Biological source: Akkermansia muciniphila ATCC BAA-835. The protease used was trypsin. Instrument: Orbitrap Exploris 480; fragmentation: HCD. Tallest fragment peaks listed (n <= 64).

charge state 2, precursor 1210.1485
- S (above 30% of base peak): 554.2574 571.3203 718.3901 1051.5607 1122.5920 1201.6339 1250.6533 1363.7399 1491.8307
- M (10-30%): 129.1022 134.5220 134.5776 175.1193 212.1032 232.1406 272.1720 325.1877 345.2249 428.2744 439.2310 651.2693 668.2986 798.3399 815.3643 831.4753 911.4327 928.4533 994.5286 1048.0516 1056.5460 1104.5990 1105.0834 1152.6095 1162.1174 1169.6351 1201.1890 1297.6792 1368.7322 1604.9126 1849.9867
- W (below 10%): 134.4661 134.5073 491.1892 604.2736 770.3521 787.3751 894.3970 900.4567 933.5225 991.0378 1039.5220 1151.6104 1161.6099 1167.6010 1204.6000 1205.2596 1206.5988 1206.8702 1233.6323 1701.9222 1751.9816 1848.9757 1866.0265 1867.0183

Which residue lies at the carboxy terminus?
Arginine, written R.

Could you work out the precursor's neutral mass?
2418.282 Da; that is (m/z − 1.00728) times 2.

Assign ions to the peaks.
y1 +R 175.1193
y2 +G 232.1406
y3 +I 345.2249
y5 +PE 571.3203
y6 +F 718.3901
y7 +L 831.4753
y8 +Y 994.5286
y9 +G 1051.5607
y10 +A 1122.5920
y11 +Q 1250.6533
y12 +L 1363.7399
y13 +K 1491.8307
y14 +L 1604.9126
y15 +F 1751.9816
y16 +N 1866.0265
y16^2 933.5225
y17^2 +D 991.0378
y18^2 +N 1048.0516
y19^2 +I 1104.5990
y20^2 +N 1161.6099
b2 +PN 212.1032
b3 +I 325.1877
b4 +N 439.2310
b5 +D 554.2574
b6 +N 668.2986
b7 +F 815.3643
b8 +L 928.4533
b9 +K 1056.5460
b10 +L 1169.6351
b11 +Q 1297.6792
b12 +A 1368.7322
b16 1848.9757
y11-17 1233.6323
b6-17 651.2693
b7-17 798.3399
b8-17 911.4327
b9-17 1039.5220
b10-18 1151.6104
b10-17 1152.6095
a7 787.3751
a8 900.4567
p-17^2 1201.6339
internal NDNF 491.1892
y20^2 M+1 1162.1174
b16 M+1 1849.9867
y16 M+1 1867.0183

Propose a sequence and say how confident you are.
  PNINDNFLKLQAGYLFPEIGR - 99%

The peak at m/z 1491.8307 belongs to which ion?
The ion y13 accounts for m/z 1491.8307: the last 13 residues (KLQAGYLFPEIGR), charge 1+.